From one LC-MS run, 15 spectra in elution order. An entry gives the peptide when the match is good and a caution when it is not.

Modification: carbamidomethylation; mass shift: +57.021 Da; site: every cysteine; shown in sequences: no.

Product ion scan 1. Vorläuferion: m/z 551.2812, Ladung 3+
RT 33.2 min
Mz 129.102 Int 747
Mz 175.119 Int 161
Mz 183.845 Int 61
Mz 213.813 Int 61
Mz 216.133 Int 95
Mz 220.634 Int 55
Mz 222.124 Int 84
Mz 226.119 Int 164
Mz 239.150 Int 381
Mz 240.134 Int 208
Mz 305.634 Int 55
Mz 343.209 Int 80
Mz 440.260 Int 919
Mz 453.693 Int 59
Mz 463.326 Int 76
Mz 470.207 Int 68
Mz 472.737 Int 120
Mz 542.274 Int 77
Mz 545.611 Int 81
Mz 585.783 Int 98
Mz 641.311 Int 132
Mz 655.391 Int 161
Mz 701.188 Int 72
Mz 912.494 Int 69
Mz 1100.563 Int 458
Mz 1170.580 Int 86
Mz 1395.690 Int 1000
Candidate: QKPQEEEQSKPPAR [0.90]
Fragment assignments:
1395.690  y12+
440.260  y4+
239.150  b2-H2O+
240.134  b2-NH3+
226.119  int(PQ)
175.119  y1+
655.391  y6+
641.311  y11-NH3++
585.783  y10++
216.133  int(SK)
1170.580  y10+
545.611  parent-NH3+++
343.209  y3+
912.494  y8+
220.634  y4++

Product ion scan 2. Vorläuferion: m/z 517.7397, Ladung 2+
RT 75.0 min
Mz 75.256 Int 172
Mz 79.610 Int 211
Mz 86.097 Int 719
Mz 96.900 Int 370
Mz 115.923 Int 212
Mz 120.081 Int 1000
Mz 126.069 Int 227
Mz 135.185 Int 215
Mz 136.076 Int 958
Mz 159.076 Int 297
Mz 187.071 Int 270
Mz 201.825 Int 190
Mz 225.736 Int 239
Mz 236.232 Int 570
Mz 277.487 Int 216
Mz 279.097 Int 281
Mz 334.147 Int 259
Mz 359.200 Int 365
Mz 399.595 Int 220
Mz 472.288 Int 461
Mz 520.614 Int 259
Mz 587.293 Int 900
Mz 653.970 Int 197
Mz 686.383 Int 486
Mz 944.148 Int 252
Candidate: ADFNPMPSR [0.90]
Fragment assignments:
120.081  imm(F)
587.293  y5+
359.200  y3+
159.076  a2+
187.071  b2+

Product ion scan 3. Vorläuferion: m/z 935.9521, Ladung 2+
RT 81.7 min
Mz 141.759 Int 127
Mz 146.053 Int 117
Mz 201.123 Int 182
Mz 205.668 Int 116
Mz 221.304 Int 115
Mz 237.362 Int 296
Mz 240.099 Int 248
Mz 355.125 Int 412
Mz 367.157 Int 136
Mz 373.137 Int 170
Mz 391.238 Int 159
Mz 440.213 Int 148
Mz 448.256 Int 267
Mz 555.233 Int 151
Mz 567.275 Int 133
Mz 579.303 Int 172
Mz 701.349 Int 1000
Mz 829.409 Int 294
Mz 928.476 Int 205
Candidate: EQDLEGATVVGAPAEEQK [0.60]
Fragment assignments:
701.349  y6+
355.125  b3-H2O+
829.409  y8+
240.099  b2-H2O+
928.476  y9+
201.123  int(TV)
373.137  b3+

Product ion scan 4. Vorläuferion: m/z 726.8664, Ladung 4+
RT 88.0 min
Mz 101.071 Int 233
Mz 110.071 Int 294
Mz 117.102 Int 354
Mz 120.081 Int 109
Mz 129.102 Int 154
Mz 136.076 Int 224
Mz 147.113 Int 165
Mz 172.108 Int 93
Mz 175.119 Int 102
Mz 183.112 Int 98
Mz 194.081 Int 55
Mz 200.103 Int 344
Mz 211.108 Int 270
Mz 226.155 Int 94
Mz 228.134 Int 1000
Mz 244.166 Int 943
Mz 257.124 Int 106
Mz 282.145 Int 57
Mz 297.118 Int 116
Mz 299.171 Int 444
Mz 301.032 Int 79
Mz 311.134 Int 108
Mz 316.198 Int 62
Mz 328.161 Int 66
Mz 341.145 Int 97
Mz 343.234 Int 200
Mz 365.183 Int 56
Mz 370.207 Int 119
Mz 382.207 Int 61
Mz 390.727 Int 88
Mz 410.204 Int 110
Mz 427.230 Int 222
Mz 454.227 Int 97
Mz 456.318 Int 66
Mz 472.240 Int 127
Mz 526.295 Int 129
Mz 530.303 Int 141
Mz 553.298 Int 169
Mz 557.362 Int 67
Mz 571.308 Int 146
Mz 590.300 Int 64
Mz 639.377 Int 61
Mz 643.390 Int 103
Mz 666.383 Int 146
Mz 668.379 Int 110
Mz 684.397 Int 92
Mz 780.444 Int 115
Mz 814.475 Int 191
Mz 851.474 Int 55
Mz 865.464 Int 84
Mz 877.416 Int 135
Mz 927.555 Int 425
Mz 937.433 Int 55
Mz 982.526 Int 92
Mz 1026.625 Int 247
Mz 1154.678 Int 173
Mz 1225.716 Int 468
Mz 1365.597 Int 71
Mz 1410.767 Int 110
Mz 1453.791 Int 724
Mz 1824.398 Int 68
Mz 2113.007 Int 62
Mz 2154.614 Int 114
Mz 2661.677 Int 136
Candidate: QGQLVEHDQLRDEQDVYAHLVQQR [0.90]
Fragment assignments:
110.071  imm(H)
101.071  a1+
136.076  imm(Y)
427.230  b4+
530.303  y4+
526.295  b5+
297.118  b3-NH3+
780.444  y6+
410.204  b4-NH3+
643.390  y5+
175.119  y1+
390.727  y6++
2113.007  y17+
382.207  y6-NH3++
937.433  b16-NH3++
851.474  y7+

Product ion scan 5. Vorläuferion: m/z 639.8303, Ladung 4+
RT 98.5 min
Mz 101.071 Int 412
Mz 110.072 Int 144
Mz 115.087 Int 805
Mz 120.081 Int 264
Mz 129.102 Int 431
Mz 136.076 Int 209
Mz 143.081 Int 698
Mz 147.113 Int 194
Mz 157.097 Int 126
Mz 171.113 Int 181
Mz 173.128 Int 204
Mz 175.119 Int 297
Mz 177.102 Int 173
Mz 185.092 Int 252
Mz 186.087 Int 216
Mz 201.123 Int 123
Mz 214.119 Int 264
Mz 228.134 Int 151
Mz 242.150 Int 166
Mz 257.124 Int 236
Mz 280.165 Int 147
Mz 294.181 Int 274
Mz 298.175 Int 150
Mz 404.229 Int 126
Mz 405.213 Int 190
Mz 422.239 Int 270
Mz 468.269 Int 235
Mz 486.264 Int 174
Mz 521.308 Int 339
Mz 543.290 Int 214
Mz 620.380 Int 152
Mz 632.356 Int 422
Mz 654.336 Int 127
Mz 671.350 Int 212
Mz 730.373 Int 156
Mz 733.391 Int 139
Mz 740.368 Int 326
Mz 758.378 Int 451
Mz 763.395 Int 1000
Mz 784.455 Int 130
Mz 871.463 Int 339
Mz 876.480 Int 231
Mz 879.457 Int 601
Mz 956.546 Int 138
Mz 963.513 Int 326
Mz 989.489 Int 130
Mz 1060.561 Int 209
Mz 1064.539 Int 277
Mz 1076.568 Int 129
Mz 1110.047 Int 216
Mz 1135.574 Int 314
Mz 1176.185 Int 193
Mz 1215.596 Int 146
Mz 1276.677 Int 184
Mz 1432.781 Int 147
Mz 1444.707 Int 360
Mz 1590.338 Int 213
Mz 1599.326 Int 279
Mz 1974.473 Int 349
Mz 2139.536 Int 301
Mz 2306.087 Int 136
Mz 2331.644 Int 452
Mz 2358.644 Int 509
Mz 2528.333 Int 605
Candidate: RETVGQSLLQQTQMGDIWPGRR [0.90]
Fragment assignments:
758.378  b7+
101.071  imm(Q)
1444.707  y12+
871.463  b8+
740.368  b7-H2O+
175.119  y1+
468.269  y4-NH3+
543.290  b5+
671.350  b6+
486.264  b4+
1215.596  y10+
784.455  y6+
1076.568  y19-H2O++
Further peaks fit a co-eluting peptide: TDPSIMGGMIVR (2+, m/z 638.82): y6+ 632.356, y7+ 763.395, y8+ 876.480, y9+ 963.513, y10+ 1060.561

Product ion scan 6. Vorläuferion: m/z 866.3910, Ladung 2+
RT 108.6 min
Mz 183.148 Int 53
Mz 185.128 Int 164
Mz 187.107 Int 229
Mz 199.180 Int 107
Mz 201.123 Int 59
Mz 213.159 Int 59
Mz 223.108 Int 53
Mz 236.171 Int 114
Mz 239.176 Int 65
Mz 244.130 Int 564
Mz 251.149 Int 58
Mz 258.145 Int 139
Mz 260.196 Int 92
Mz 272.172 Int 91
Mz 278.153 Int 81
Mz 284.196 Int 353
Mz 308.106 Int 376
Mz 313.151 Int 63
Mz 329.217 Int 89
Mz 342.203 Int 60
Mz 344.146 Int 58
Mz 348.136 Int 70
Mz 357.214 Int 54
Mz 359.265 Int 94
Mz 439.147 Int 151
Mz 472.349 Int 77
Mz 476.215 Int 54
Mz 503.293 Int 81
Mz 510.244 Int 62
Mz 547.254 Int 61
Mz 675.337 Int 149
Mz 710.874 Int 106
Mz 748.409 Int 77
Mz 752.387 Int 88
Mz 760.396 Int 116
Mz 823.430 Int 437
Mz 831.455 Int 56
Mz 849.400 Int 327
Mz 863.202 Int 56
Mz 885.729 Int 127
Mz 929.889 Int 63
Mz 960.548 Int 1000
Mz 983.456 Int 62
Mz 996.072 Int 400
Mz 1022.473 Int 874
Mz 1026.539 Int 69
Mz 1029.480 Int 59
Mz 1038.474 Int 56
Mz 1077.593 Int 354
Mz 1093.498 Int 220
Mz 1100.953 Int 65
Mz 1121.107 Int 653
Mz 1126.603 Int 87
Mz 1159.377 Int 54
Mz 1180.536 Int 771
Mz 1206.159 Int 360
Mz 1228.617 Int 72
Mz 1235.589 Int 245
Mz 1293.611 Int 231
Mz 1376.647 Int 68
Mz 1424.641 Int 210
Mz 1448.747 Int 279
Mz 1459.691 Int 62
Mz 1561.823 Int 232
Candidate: FCMISAPFCDSQLR [0.90]
Fragment assignments:
1022.473  y8+
1180.536  y10+
308.106  b2+
1293.611  y11+
1093.498  y9+
1424.641  y12+
439.147  b3+
503.293  y4+
547.254  y9++
Further peaks fit a co-eluting peptide: SVGLSYAPTLLGRPSSDNPNVLVLK (3+, m/z 866.48): b2+ 187.107, b3+ 244.130, y2+ 260.196, b4+ 357.214, y3+ 359.265, y4+ 472.349

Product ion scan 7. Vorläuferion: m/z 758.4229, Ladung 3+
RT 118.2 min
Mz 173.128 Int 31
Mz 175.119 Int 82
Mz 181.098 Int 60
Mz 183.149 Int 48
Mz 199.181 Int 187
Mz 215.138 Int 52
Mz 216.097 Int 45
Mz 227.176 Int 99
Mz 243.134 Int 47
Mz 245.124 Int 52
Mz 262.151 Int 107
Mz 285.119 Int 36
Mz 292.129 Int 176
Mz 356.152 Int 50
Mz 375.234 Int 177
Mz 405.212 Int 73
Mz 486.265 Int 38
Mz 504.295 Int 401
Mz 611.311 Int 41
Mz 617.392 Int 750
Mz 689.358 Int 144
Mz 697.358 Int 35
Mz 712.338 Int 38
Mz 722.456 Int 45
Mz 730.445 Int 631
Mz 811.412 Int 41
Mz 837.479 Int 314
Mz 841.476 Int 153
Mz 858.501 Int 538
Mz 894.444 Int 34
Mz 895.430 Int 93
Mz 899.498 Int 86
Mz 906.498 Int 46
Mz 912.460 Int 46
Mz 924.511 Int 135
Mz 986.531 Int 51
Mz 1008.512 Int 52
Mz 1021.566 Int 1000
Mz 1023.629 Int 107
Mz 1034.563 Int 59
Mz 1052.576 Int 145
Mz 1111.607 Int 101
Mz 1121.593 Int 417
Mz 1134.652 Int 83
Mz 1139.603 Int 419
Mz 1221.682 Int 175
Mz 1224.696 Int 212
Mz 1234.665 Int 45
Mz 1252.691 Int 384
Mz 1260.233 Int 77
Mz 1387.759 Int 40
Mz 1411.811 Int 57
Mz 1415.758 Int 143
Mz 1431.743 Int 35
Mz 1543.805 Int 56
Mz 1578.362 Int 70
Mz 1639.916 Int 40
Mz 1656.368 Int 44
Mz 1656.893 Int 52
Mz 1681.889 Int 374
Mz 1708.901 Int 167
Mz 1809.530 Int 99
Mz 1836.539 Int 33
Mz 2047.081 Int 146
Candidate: LLERPLDSQSIYQLIEISR [0.99]
Fragment assignments:
1021.566  y8+
730.445  y6+
858.501  y7+
1139.603  b10+
1121.593  b10-H2O+
1252.691  b11+
837.479  b7+
1224.696  a11+
199.181  a2+
375.234  y3+
292.129  int(YQ)
1221.682  y10+
841.476  y7-NH3+
2047.081  y17+
1052.576  b9+
1415.758  b12+
924.511  b8+
262.151  y2+
1111.607  a10+
227.176  b2+
1134.652  y9+
175.119  y1+
405.212  int(IYQ)
1034.563  b9-H2O+
1543.805  b13+
245.124  y2-NH3+
215.138  int(LE-CO)
1656.893  b14+
243.134  int(LE)
906.498  b8-H2O+
216.097  int(SQ)
722.456  b6+
1387.759  a12+
486.265  y4-H2O+

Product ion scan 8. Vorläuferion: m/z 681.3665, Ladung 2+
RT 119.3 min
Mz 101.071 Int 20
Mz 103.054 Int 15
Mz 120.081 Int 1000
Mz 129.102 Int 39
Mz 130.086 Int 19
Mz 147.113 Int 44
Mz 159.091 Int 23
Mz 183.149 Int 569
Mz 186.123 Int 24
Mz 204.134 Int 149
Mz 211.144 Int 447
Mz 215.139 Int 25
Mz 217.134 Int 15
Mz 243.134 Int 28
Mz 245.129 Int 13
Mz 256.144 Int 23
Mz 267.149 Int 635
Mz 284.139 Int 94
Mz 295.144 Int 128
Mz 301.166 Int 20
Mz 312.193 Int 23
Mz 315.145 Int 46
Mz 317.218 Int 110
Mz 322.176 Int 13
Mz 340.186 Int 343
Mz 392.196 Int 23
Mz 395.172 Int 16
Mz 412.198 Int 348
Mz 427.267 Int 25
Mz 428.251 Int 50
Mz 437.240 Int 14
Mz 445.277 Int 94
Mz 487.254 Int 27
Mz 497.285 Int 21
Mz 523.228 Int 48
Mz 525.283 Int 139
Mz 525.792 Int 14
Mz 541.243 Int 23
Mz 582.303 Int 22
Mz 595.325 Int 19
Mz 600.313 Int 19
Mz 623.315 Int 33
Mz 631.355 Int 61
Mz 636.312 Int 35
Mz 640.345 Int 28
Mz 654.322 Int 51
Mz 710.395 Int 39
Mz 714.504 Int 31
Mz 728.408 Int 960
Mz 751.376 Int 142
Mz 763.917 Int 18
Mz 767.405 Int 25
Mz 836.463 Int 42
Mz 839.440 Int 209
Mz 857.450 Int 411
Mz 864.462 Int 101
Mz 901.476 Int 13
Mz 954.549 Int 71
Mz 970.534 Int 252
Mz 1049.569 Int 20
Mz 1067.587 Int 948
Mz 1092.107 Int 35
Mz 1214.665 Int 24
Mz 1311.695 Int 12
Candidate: FFPLEPWQIGK [0.99]
Fragment assignments:
120.081  imm(F)
728.408  y6+
1067.587  y9+
267.149  a2+
183.149  int(PL-CO)
211.144  int(PL)
857.450  y7+
412.198  int(PWQ)
340.186  int(PLE)
970.534  y8+
839.440  y7-H2O+
204.134  y2+
751.376  int(PLEPWQ)
525.283  int(PWQI)
295.144  b2+
317.218  y3+
445.277  y4+
284.139  int(PW)
631.355  y5+
428.251  y4-NH3+
315.145  int(WQ)
147.113  y1+
129.102  y1-H2O+
623.315  int(PLEPW)
243.134  int(LE)
487.254  int(FPLE)
215.139  int(LE-CO)
427.267  y4-H2O+
1214.665  y10+
186.123  y2-H2O+
256.144  int(PW-CO)
392.196  b3+
541.243  int(EPWQ)
159.091  imm(W)
582.303  int(PWQIG)
1049.569  y9-H2O+
101.071  imm(Q)
130.086  y1-NH3+
217.134  int(FP-CO)
437.240  int(PLEP)
245.129  int(FP)
322.176  int(PLE-H2O)

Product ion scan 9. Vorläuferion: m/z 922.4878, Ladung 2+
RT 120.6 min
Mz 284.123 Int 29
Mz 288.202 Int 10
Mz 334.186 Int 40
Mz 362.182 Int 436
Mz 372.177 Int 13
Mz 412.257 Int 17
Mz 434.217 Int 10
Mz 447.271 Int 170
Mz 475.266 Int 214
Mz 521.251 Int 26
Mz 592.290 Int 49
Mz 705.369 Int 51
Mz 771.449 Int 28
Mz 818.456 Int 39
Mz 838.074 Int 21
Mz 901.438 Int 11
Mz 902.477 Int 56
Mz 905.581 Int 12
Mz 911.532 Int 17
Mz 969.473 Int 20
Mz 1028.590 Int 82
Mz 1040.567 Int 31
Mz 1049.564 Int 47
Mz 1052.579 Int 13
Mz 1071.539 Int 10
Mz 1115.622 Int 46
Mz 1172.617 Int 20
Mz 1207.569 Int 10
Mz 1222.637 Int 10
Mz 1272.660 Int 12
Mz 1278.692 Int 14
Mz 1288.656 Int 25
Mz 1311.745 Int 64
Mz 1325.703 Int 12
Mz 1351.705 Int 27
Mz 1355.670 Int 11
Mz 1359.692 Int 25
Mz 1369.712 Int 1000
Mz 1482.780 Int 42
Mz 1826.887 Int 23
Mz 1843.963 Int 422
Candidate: [Gln->pyro-Glu]-QLHIPTMENGPELILR [0.90]
Fragment assignments:
1369.712  y12+
362.182  b3+
1843.963  parent+
475.266  b4+
447.271  a4+
334.186  a3+
1040.567  y9+
284.123  int(GPE)
1351.705  y12-H2O+
911.532  y8+
1272.660  y11+
288.202  y2+

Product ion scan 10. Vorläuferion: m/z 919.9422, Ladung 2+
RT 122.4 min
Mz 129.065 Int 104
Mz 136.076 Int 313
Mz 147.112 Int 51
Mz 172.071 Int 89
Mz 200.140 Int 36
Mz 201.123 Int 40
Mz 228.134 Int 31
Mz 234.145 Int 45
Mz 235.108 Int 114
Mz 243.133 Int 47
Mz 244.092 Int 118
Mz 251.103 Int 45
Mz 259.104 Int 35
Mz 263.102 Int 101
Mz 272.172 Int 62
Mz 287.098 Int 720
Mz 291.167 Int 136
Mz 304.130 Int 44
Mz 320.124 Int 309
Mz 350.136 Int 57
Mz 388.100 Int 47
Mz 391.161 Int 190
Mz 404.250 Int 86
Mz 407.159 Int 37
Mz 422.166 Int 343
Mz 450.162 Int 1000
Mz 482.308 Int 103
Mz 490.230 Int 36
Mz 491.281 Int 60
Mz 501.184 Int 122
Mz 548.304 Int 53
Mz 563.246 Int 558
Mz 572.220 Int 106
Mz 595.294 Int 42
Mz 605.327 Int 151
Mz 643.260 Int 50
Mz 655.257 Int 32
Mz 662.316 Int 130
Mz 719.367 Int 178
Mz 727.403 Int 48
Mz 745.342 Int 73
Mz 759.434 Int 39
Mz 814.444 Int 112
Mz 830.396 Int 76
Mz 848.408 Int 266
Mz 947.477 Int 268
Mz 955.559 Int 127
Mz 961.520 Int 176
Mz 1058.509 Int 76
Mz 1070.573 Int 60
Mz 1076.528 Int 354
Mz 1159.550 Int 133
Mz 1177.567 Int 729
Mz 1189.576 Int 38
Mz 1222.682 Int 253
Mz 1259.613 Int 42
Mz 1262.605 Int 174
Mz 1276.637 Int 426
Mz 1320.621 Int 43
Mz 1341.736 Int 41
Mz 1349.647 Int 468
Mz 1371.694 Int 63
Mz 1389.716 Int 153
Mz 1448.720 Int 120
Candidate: DFGAVSWDFSGSTPLPR [0.99]
Fragment assignments:
1349.647  y12+
1076.528  y10+
320.124  b3+
391.161  b4+
961.520  y9+
1262.605  y11+
1448.720  y13+
235.108  a2+
814.444  y8+
482.308  y4+
263.102  b2+
272.172  y2+
350.136  int(DFS)
727.403  y7+
407.159  int(DFSG)
490.230  b5+
228.134  int(GAV)

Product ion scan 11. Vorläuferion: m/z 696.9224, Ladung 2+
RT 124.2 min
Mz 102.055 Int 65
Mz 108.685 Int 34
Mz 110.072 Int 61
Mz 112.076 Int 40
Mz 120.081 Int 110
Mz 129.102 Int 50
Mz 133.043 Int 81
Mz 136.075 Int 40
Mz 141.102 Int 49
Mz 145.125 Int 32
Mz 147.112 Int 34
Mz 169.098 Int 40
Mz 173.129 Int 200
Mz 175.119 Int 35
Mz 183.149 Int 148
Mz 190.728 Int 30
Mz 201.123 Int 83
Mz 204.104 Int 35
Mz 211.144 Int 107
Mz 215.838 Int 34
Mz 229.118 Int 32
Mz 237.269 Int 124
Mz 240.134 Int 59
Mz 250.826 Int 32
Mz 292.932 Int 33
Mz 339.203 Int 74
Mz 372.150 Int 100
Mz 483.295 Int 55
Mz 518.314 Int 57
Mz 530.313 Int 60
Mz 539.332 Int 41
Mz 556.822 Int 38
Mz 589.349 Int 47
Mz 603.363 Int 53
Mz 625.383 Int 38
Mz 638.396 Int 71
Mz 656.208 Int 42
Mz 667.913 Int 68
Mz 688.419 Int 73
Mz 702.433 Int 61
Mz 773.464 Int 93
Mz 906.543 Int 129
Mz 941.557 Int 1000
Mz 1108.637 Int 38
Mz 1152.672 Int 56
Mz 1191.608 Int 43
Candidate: AGLPLPAALAFVPR [0.99]
Fragment assignments:
941.557  y9+
183.149  int(LP-CO)
120.081  imm(F)
211.144  int(LP)
773.464  y7+
339.203  b4+
688.419  parent-NH3++
702.433  y6+
240.134  int(PAA)
518.314  y4+
141.102  int(PA-CO)
589.349  y5+
169.098  int(PA)
175.119  y1+

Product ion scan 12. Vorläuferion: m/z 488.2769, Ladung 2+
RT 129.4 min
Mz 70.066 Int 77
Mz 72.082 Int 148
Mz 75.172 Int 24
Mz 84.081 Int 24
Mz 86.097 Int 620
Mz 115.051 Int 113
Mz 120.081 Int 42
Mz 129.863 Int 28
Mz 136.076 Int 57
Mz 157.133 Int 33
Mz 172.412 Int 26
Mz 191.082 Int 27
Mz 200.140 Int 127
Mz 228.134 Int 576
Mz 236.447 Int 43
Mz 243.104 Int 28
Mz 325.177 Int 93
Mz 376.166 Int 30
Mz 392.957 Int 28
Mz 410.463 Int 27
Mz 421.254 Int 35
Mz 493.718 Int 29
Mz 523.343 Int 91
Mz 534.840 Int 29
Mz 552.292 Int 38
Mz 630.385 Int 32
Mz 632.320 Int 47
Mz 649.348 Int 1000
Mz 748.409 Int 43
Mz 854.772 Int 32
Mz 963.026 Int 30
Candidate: NLVKGSTEK [0.75]
Fragment assignments:
649.348  y6+
86.097  imm(L/I)
228.134  b2+
72.082  imm(V)
200.140  a2+
325.177  y6++
632.320  y6-NH3+
748.409  y7+
84.081  imm(K-NH3)

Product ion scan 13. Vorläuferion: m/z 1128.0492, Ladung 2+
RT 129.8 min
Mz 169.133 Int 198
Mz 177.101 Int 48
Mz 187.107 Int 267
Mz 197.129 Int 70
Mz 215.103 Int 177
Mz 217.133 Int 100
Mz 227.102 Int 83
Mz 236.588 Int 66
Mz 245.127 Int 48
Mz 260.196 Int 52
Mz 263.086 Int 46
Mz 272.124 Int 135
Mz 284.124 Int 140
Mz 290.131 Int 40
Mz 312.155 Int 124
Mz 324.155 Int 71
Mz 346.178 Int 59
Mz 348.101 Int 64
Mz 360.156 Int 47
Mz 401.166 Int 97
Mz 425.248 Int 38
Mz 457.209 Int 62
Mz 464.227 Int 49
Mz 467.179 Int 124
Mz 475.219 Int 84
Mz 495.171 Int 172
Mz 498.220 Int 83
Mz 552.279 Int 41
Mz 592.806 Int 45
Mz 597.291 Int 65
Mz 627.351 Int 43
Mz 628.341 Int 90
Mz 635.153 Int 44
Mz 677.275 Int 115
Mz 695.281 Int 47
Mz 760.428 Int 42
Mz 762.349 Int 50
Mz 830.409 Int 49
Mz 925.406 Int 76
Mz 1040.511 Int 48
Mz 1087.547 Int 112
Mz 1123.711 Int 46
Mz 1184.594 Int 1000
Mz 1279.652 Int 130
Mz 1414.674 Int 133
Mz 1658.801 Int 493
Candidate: DVGEPVPFTEPPESFGFYIK [0.99]
Fragment assignments:
1184.594  y10+
1658.801  y14+
187.107  a2+
169.133  int(PV-CO)
215.103  b2+
284.124  int(GEP)
272.124  b3+
1414.674  y12+
1087.547  y9+
217.133  int(PF-CO)
401.166  b4+
475.219  int(PFTE)
227.102  int(EP)
498.220  b5+
324.155  int(EPP)
197.129  int(PV)
597.291  b6+
346.178  int(PFT)
260.196  y2+
245.127  int(PF)
592.806  y10++
627.351  y5+

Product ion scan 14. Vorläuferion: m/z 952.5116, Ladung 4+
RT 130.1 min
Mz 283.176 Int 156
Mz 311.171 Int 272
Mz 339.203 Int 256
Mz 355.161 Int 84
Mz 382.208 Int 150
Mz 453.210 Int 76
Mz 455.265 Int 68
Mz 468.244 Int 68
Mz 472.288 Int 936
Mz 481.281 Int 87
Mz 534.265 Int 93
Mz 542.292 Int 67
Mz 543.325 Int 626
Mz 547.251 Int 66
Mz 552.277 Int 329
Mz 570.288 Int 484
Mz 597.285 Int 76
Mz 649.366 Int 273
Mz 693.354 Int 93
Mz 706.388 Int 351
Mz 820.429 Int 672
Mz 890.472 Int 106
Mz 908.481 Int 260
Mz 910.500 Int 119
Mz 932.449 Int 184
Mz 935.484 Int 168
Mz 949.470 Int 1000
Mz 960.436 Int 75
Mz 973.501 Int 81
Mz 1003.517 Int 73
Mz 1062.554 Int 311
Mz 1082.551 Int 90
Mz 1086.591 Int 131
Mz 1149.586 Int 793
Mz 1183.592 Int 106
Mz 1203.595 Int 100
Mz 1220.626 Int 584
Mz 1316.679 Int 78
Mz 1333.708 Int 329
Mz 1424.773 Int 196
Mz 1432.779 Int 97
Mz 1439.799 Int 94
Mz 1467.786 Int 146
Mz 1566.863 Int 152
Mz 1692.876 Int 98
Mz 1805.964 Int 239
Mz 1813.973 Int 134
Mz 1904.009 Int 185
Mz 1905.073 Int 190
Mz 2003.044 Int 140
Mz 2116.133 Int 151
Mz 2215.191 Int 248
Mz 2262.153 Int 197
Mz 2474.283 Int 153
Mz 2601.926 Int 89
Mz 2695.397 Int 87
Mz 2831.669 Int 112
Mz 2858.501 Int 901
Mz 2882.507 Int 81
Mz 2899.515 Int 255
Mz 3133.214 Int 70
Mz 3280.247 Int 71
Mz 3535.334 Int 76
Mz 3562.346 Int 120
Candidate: TSAPGGVPLQPQELEFTKLPNGLVIASLENYAPLSR [0.90]
Fragment assignments:
949.470  y8+
472.288  y4+
1149.586  y10+
820.429  y7+
543.325  y5+
1220.626  y11+
570.288  b7+
706.388  y6+
1333.708  y12+
552.277  b7-H2O+
1062.554  y9+
311.171  int(PGGV)
908.481  b10+
339.203  int(PLQ)
2899.515  y26+
2262.153  b22+
1904.009  parent++
932.449  y8-NH3+
382.208  int(LPNG)
1813.973  y17+
890.472  b10-H2O+
1203.595  y11-NH3+
1432.779  y13+
693.354  int(PLQPQE)
355.161  int(PQE)
2882.507  y26-NH3+
1316.679  y12-NH3+
597.285  int(PQELE)
453.210  b6-H2O+
468.244  int(PQEL)
455.265  y4-NH3+
542.292  a7+

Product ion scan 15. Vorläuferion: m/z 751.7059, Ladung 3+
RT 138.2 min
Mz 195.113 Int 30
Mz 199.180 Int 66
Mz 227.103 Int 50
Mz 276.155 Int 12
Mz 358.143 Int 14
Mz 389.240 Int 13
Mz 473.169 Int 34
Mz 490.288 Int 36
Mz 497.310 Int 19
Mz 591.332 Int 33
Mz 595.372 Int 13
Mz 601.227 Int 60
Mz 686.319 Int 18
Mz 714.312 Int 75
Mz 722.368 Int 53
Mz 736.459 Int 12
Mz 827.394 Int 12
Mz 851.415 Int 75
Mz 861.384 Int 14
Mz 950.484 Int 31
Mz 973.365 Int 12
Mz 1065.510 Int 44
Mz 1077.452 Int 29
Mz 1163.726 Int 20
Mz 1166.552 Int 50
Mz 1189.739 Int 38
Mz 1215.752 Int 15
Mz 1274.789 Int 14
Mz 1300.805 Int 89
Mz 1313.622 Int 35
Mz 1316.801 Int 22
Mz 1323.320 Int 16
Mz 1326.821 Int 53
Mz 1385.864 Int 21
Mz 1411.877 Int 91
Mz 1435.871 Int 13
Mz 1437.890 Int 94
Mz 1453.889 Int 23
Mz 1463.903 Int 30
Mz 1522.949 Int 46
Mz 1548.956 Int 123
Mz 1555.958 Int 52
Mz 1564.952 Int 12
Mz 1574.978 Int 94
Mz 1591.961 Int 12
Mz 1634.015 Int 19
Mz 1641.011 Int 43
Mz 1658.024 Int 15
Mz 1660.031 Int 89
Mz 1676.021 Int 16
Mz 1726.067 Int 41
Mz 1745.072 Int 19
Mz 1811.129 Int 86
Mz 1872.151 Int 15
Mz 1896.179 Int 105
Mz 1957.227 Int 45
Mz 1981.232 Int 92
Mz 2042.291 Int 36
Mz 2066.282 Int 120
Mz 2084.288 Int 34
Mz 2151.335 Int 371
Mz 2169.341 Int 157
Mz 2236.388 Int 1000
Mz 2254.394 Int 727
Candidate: LIPEMDQIFTDVEMTTLEK [0.90]
Fragment assignments:
851.415  y7+
199.180  a2+
722.368  y6+
1166.552  y10+
1065.510  y9+
490.288  y4+
1313.622  y11+
591.332  y5+
950.484  y8+
389.240  y3+
276.155  y2+
827.394  b7+

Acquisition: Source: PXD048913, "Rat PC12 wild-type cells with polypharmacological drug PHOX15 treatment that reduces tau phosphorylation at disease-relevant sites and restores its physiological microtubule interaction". Species of origin: Rattus norvegicus. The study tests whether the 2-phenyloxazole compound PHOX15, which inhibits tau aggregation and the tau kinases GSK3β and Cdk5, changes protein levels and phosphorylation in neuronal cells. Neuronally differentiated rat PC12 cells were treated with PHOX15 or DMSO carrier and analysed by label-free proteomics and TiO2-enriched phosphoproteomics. The proteins had been digested by trypsin. Instrument of acquisition: Q Exactive.